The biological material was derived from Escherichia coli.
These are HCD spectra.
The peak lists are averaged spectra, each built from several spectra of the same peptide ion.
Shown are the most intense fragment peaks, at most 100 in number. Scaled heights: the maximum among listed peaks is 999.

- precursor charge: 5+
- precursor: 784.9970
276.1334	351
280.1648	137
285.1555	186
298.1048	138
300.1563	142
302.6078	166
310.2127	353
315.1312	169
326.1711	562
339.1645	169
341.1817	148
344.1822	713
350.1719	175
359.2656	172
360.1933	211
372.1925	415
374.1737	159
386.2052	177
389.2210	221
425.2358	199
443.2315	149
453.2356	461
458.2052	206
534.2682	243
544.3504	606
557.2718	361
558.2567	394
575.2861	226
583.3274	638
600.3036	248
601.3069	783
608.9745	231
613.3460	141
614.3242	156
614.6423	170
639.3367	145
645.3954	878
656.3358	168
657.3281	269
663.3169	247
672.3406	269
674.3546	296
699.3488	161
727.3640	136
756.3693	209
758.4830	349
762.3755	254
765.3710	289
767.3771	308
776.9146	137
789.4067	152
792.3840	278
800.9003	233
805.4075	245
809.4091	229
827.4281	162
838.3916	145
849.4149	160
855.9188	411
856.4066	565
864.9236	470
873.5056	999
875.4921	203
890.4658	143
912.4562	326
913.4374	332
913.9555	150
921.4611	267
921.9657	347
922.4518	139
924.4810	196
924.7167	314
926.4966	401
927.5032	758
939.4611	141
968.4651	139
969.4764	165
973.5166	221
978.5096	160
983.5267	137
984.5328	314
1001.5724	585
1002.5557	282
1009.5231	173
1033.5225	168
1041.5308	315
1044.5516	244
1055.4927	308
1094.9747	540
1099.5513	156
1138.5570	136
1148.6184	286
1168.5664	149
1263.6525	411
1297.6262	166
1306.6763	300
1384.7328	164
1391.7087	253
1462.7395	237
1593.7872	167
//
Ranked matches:
  QFLADVPAHTSFTNAQLLEIMMAQDFQDLTGQVIK - confident, 99%
Calculated mass: 3919.9488 Da; Share of listed intensity explained: 47%; Backbone bonds with an ion: 19 of 34
Fragment matches:
276.1334 → b2
285.1555 → internal GQV
300.1563 → internal LAD
315.1312 → internal AQD
359.2656 → y3
372.1925 → b3-NH3
374.1737 → internal EIM
386.2052 → internal TGQV
389.2210 → b3
443.2315 → b4-NH3
544.3504 → y5
557.2718 → b5-H2O
558.2567 → b5-NH3
575.2861 → b5
645.3954 → y6
656.3358 → b6-H2O
657.3281 → b6-NH3
674.3546 → b6
699.3488 → b13-H2O^2+
756.3693 → b14-H2O^2+
758.4830 → y7
765.3710 → b14^2+
792.3840 → b15-NH3^2+
800.9003 → b15^2+
855.9188 → b16-H2O^2+
856.4066 → b16-NH3^2+
864.9236 → b16^2+
873.5056 → y8
912.4562 → b17-H2O^2+
921.4611 → b17^2+
921.9657 → b17^2+ iso1
922.4518 → b17^2+ iso2
969.4764 → b18-NH3^2+
983.5267 → y9-H2O
984.5328 → y9-NH3
1001.5724 → y9
1033.5225 → b19-H2O^2+
1148.6184 → y10
1263.6525 → y11
1297.6262 → b12-NH3
1391.7087 → y12
1462.7395 → y13
1593.7872 → y14